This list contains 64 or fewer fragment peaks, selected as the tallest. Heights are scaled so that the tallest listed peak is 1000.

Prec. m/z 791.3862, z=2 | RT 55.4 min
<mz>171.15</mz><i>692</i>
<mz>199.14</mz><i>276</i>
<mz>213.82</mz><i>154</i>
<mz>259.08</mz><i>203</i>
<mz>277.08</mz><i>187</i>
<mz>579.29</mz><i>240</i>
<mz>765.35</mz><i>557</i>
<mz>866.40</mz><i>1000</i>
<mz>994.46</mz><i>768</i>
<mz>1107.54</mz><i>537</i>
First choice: VVEM[+15.9949]LQTGEFQER [99%]
Chemical formula: C67H108N18O24S | Precursor mass error: +4.7 ppm | Explained intensity: 97% | Cleavages seen: 6 of 12 | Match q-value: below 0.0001 | Protein match: ornithine aminotransferase (rocD, A0AAJ5VAC7) | Residues: 300-312 | Neutral mass: 1580.758 Da
Peak labels:
171.15,a(2)
199.14,b(2)
259.08,int EM[+15.9949]-H2O
277.08,int EM[+15.9949]
579.29,y(4)
765.35,y(6)
866.40,y(7)
994.46,y(8)
1107.54,y(9)

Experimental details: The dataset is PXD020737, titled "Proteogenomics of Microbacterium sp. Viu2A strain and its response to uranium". The sample originates from Microbacterium sp. Sample conditions: strain: Viu2A. The sample was digested using trypsin. Instrument of acquisition: Q Exactive HF.